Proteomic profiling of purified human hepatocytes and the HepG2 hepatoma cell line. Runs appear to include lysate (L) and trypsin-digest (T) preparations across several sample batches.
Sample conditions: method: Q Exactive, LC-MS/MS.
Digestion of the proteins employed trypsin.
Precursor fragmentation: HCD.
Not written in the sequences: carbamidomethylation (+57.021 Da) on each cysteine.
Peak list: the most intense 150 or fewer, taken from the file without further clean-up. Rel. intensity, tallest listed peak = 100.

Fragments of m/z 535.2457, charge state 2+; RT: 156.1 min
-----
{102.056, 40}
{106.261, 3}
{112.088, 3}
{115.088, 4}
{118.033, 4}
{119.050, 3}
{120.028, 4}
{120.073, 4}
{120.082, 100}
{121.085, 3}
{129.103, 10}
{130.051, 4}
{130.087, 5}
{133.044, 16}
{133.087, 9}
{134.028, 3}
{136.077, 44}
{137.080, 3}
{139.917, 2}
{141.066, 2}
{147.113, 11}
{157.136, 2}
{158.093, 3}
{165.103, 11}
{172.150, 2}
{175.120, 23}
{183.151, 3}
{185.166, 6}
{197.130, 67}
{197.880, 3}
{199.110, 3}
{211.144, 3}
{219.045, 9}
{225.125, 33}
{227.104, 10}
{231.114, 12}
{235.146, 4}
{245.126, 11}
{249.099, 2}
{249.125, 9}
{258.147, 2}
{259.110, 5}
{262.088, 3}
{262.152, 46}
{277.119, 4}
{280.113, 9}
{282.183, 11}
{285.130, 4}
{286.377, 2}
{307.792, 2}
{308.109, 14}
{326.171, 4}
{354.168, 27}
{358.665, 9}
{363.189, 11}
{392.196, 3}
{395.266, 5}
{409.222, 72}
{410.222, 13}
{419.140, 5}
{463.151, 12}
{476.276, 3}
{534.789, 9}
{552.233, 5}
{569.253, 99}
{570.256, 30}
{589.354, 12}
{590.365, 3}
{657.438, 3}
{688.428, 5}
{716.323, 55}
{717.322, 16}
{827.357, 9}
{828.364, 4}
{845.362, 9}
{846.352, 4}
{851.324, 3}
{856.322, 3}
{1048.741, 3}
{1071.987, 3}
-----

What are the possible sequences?
(-17.03)-QLEFCFSR
Est. probability: 99%

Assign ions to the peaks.
imm. E 102.056
imm. R-NH3 112.088
imm. F 120.082
imm. F isotope 121.085
imm. C(cam) 133.044
y1-NH3 158.093
y1 175.120
a2 197.130
b2 225.125
y2-NH3 245.126
int(EF-CO) 249.125
int(EF-H2O) 259.110
y2 262.152
int(EF) 277.119
int(FC-CO) 280.113
y4++ 285.130
int(FC) 308.109
a3 326.171
b3 354.168
y5++ 358.665
y3-NH3 392.196
y3 409.222
y3 isotope 410.222
y4-NH3 552.233
y4 569.253
y4 isotope 570.256
y5 716.323
y5 isotope 717.322
y6-H2O 827.357
y6-H2O isotope 828.364
y6 845.362